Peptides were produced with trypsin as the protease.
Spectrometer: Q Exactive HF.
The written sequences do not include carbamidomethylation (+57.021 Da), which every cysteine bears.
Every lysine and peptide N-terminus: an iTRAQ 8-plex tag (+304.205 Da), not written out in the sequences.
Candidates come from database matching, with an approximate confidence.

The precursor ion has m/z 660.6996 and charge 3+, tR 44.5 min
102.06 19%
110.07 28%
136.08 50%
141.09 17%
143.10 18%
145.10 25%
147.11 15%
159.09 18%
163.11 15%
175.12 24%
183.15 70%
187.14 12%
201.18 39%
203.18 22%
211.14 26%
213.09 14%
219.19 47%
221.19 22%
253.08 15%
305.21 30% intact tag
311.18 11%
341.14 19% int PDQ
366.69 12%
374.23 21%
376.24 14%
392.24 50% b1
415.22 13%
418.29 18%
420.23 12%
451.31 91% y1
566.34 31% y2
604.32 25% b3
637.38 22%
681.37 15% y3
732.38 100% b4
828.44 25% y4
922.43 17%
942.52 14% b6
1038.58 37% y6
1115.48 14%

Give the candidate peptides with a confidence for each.
SPDQPLPIFDDK (confidence 0.99)

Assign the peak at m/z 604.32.
m/z 604.32 is due to b3, that is, the first 3 residues (SPD), charge 1+.

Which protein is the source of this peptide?
Putative la protein-like (C7M84_008248, A0A3R7R0A4), residues 100 to 111.

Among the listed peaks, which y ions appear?
y1, y2, y3, y4 and y6.